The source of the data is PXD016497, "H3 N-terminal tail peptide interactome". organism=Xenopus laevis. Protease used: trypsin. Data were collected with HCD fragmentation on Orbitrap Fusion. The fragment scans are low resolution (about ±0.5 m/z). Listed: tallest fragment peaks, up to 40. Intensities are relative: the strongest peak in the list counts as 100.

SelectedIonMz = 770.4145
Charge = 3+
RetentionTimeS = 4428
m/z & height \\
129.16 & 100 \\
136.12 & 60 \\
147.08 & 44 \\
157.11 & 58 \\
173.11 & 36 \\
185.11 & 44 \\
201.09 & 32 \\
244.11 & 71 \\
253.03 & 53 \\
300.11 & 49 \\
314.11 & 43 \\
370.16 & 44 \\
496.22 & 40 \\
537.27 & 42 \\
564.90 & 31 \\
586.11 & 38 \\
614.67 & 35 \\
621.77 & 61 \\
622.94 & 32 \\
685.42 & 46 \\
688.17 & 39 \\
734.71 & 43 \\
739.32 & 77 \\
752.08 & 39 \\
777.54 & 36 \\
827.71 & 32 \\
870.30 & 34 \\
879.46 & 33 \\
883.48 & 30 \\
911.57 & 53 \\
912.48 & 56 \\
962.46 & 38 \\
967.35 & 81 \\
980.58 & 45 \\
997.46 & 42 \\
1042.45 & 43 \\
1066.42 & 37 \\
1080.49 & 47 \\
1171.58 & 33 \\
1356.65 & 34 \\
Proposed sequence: LRPGFLGGIMQAAGNSPPAMVPK
Estimated probability: 0.90
Modified residues: none; Calculated mass: 2308.2184 Da; Precursor mass error: +1.4 ppm; Bond coverage: 10 of 22; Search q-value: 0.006; Protein: Glutathione S-transferase kappa (gstk1.L, A0A1L8FIX2); Protein positions: 38-60; Species: Xenopus laevis; Precursor neutral mass: 2308.222 Da; Stretches of unproven order: L1-F5, L6-I9, N15-S16, P17-V21
Matched peaks:
739.32: y_7
244.11: y_2
621.77: b_12^2+
911.57: b_9
685.42: b_14^2+
147.08: y_1
370.16: y_7^2+
1042.45: b_10
997.46: y_10
586.11: b_11^2+
870.30: y_18^2+